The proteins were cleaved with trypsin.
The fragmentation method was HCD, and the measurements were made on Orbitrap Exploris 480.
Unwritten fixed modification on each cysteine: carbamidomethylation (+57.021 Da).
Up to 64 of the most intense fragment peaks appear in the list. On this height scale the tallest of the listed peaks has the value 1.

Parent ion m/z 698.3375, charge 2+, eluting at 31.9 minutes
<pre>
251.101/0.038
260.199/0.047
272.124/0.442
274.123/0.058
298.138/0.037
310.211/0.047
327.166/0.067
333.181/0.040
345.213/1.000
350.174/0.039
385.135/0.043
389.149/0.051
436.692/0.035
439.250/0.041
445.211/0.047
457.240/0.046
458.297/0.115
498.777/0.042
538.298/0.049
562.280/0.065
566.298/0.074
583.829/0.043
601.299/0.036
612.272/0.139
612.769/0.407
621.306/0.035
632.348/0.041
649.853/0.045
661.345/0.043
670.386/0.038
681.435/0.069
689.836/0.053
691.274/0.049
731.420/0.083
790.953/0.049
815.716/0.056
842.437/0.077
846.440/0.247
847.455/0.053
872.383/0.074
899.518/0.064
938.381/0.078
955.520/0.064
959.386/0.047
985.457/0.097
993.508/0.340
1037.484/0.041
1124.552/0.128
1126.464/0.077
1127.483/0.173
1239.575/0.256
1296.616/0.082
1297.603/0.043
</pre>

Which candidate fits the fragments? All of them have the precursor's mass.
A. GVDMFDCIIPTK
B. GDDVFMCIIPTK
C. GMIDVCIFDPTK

A.

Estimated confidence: 99%
Peak identities: 345.213 [y3], 458.297 [y4], 846.440 [y7], 993.508 [y8], 1124.552 [y9], 1239.575 [y10], 272.124 [b3], 938.381 [b8], 274.123 [int CI], 389.149 [int DCI]